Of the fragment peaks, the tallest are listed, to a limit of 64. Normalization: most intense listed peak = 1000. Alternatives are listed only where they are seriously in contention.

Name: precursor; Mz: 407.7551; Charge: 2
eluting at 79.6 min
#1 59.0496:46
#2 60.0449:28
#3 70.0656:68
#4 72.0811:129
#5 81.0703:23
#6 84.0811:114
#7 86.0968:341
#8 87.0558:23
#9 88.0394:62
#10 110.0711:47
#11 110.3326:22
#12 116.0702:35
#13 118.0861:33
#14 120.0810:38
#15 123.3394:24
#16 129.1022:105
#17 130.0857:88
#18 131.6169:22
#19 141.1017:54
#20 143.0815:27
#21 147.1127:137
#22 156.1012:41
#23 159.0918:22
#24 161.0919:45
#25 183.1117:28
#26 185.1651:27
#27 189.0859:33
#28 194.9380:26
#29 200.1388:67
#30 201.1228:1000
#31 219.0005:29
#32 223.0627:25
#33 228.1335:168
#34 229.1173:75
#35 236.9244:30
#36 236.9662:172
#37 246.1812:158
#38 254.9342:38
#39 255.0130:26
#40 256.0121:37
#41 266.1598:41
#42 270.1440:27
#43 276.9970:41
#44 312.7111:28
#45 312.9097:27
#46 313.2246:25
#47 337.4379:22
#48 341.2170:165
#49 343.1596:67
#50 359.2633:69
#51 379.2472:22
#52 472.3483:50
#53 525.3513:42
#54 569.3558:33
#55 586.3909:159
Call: DINLIVK (firm, 99%)
Modified residues: none
Molecular formula: C37H67N9O11
Share of listed intensity explained: 69%
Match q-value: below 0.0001
Organism: Bacillus atrophaeus
Measured neutral mass: 813.496 Da
Ions assigned: 72.0811 = immonium V; 84.0811 = immonium K-17; 86.0968 = immonium L/I; 87.0558 = immonium N; 88.0394 = a1; 129.1022 = y1-18; 130.0857 = y1-17; 147.1127 = y1; 200.1388 = int. IN-28; 201.1228 = a2; 228.1335 = int. IN; 229.1173 = b2; 246.1812 = y2; 341.2170 = int. INL; 343.1596 = b3; 359.2633 = y3; 472.3483 = y4; 586.3909 = y5

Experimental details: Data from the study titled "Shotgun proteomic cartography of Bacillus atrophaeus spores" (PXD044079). Source organism: Bacillus atrophaeus ATCC 9372. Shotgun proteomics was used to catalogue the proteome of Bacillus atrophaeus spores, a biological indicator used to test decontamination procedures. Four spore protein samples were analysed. Conditions of this sample: strain: ATCC 9372; material: spores; extract: SDS-PAGE single band, trypsin digest. enzyme=trypsin. Spectrometer: Q Exactive HF.